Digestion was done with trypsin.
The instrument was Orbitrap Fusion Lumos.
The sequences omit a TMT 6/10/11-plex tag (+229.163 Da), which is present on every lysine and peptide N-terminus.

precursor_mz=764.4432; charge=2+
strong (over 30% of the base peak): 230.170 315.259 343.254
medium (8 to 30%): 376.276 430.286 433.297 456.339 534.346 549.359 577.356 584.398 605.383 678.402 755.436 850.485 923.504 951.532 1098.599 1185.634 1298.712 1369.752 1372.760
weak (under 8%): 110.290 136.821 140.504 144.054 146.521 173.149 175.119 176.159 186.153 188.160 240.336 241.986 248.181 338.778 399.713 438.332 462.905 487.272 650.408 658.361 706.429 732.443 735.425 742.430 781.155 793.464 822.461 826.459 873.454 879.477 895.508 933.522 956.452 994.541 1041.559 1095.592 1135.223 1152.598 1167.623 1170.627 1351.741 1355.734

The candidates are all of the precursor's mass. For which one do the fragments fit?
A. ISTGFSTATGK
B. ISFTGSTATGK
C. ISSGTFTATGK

B - ISFTGSTATGK.

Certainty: very strong, 99%
Peak identities: {"cleaved tag": 230.170, "b1": 343.254, "a1": 315.259, "y10": 1185.634, "y2": 433.297, "b2": 430.286, "y3": 534.346, "y7": 850.485, "y8": 951.532, "y1": 376.276, "b4": 678.402, "y4": 605.383, "b3": 577.356, "y9": 1098.599, "a3": 549.359, "precursor-H2O²⁺": 755.436, "b7": 923.504, "b8": 994.541, "y5": 706.429, "y6": 793.464, "b5": 735.425, "b9": 1095.592, "y10-H2O": 1167.623, "y8-H2O": 933.522, "a7": 895.508, "b6": 822.461, "a4": 650.408}